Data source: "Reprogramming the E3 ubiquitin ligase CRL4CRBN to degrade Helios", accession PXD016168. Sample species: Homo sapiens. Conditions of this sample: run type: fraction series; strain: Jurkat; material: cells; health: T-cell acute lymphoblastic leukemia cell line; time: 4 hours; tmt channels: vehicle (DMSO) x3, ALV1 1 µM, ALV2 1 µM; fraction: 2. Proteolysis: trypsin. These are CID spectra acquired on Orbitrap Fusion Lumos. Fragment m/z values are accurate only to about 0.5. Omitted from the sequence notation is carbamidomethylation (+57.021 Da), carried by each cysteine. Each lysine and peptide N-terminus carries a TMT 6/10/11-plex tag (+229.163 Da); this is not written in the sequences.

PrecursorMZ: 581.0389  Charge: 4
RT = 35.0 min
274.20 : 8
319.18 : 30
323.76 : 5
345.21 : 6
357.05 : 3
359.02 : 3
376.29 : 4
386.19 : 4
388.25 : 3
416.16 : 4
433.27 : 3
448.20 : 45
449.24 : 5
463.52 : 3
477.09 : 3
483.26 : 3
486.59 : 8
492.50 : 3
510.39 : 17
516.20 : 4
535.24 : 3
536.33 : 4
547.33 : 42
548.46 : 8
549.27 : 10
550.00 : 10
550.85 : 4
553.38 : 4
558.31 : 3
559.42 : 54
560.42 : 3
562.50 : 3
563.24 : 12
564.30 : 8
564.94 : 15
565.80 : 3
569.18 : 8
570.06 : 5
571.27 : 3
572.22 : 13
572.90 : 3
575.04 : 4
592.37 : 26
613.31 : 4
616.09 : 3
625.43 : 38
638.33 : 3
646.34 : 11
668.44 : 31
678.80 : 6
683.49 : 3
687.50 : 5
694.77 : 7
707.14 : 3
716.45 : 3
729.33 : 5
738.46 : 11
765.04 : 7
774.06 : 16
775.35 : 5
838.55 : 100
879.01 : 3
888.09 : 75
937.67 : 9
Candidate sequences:
#1 HGEDNDHLQLSAEVVEGSR | 99%
PTMs: only the fixed ones
Error: +0.8 ppm
Bonds covered: 8 of 18
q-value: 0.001
From protein: E3 ubiquitin-protein ligase Praja-2 (PJA2, O43164)
Neutral mass: 2320.126 Da
Order not shown by the fragments: H1-E3, D4-Q9, L10-S11, G17-R19
Matched peaks: 838.55 -> b13^2+; 888.09 -> b14^2+; 559.42 -> b13^3+; 448.20 -> y4; 547.33 -> y5; 625.43 -> b15^3+; 668.44 -> b4 or b16^3+; 319.18 -> y3; 592.37 -> b14^3+; 774.06 -> b12^2+; 738.46 -> b11^2+; 646.34 -> y6; 937.67 -> b15^2+; 274.20 -> y5^2+; 548.46 -> y5 isotope; 775.35 -> y7; 553.38 -> b3; 638.33 -> b9^2+